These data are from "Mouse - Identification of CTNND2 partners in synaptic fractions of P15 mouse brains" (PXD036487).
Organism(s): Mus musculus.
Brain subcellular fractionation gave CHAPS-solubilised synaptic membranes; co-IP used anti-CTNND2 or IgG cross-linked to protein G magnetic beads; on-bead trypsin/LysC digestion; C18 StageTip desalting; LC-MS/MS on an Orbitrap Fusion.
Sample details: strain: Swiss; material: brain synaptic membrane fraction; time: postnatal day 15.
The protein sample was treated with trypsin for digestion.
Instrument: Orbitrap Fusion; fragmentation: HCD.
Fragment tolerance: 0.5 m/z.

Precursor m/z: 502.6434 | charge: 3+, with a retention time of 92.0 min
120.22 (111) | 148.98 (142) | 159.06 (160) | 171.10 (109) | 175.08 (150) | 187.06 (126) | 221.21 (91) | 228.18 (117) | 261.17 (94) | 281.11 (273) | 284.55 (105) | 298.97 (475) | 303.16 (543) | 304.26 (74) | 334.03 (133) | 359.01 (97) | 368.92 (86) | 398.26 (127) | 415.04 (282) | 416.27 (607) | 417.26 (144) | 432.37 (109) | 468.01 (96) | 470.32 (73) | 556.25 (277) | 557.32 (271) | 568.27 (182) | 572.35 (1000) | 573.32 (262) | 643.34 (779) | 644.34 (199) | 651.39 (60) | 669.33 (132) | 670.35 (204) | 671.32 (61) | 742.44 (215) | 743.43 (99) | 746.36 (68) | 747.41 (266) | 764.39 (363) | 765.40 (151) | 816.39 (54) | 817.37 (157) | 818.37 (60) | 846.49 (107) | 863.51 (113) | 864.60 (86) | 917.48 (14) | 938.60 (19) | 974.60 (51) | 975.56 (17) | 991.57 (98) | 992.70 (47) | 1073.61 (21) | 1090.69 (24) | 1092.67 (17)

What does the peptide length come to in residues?
16 amino acid residues.

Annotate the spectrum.
- y1+ +R, 175.08
- y3+ +GA, 303.16
- y4+ +I, 416.27
- y6+ +GV, 572.35
- y7+ +A, 643.34
- y8+ +V, 742.44
- y10+ +PV, 938.60
- b2+ +IG, 171.10
- b4+ +LN, 398.26
- b6+ +IG, 568.27
- b8+ +PV, 764.39
- b9+ +V, 863.51
- b9++, 432.37
- b10++ +A, 468.01
- b11+ +G, 991.57
- b12+ +V, 1090.69
- y2-H2O+, 228.18
- b8-H2O+, 746.36
- b8-NH3+, 747.41
- b9-NH3+, 846.49
- b10-NH3+, 917.48
- b11-NH3+, 974.60
- b12-NH3+, 1073.61
- y4+ isotope, 417.26
- y6+ isotope, 573.32
- y7+ isotope, 644.34
- y8+ isotope, 743.43
- b8+ isotope, 765.40
- b11-NH3+ isotope, 975.56
- b11+ isotope, 992.70

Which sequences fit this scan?
IGLNIGPVVAGVIGAR
P(correct): 99%

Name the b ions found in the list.
b2, b4, b6, b8, b9, b10, b11 and b12.

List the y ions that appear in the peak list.
y1, y3, y4, y6, y7, y8 and y10.

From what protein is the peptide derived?
Adenylate cyclase type 5 (Adcy5, P84309), residues 1178 to 1193.